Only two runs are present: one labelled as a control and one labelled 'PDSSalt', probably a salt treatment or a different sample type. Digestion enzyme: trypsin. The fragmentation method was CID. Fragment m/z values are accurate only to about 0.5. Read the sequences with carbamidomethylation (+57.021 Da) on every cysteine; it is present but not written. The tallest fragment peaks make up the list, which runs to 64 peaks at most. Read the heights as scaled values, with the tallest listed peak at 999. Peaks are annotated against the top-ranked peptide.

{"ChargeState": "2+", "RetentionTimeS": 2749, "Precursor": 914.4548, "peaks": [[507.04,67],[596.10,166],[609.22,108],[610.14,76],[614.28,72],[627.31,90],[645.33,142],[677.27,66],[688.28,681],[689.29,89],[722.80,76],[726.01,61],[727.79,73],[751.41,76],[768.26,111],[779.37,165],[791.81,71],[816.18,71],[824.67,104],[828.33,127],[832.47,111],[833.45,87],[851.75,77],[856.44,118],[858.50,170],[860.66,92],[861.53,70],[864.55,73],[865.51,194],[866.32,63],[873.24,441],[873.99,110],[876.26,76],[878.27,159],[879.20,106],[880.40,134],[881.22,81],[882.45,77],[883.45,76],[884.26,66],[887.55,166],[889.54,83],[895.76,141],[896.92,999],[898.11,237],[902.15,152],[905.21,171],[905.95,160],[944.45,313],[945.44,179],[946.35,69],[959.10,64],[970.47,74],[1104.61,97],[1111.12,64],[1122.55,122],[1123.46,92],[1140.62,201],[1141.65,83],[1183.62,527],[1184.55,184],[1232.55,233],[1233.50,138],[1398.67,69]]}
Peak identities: 688.28 y6 | 858.50 y8 | 1183.62 y11 | 1398.67 y13 | 645.33 b7 | 970.47 b10 | 1140.62 b12 | 627.31 b7-H2O | 1122.55 b12-H2O | 689.29 y6 13C | 1123.46 b12-H2O 13C | 1141.65 b12 13C | 1184.55 y11 13C
Possible identities: {"AVSTASQPLDGLPGQACR": 0.90}
Calculated mass: 1826.8945 Da; Precursor error: +0.3 ppm; Neutral mass: 1826.895 Da; Residues whose order the peaks leave open: A1-A5, S6-Q7, P8-D10, G11-L12, P13-R18